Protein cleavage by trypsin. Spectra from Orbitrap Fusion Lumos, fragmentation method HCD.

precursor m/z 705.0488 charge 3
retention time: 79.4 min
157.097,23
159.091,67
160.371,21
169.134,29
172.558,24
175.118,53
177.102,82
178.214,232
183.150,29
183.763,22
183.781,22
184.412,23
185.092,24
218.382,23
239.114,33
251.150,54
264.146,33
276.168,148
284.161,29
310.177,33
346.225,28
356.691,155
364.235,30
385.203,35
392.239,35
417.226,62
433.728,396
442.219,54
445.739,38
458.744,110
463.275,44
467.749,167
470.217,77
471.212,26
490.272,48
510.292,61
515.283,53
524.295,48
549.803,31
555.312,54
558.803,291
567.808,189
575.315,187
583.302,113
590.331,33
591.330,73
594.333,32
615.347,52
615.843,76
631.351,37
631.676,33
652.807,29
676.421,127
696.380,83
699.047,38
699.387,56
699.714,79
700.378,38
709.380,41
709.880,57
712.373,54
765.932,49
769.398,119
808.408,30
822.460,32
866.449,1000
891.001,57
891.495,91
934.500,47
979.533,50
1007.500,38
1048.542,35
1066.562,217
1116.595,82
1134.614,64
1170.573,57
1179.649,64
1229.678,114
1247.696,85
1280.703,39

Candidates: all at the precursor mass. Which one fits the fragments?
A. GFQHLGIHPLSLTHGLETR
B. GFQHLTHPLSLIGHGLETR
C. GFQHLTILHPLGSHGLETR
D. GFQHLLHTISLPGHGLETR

D

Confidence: 0.99
Assignments: 175.118 -> y1+, 177.102 -> a2+, 239.114 -> internal-HT, 251.150 -> internal-HL, 276.168 -> y2+, 356.691 -> y6++, 364.235 -> internal-HLL, 385.203 -> y7++, 417.226 -> b7++, 433.728 -> y8++, 442.219 -> a4+, 458.744 -> b8-H2O++, 467.749 -> b8++, 470.217 -> b4+, 490.272 -> y9++, 515.283 -> b9-H2O++, 524.295 -> b9++, 558.803 -> b10-H2O++, 567.808 -> b10++, 575.315 -> y5+, 583.302 -> b5+, 590.331 -> y11++, 594.333 -> y16+++, 615.347 -> b11-H2O++, 615.843 -> b11-NH3++, 696.380 -> b6+, 699.047 -> p-H2O+++, 699.387 -> p-H2O+++ M+1, 700.378 -> y13-H2O++, 709.380 -> y13++, 709.880 -> y13++ M+1, 712.373 -> y6+, 765.932 -> y14++, 769.398 -> y7+, 822.460 -> y15++, 866.449 -> y8+, 891.001 -> y16++, 934.500 -> b8+, 979.533 -> y9+, 1048.542 -> y10-H2O+, 1066.562 -> y10+, 1116.595 -> b10-H2O+, 1134.614 -> b10+, 1179.649 -> y11+, 1229.678 -> b11-H2O+, 1247.696 -> b11+, 1280.703 -> y12+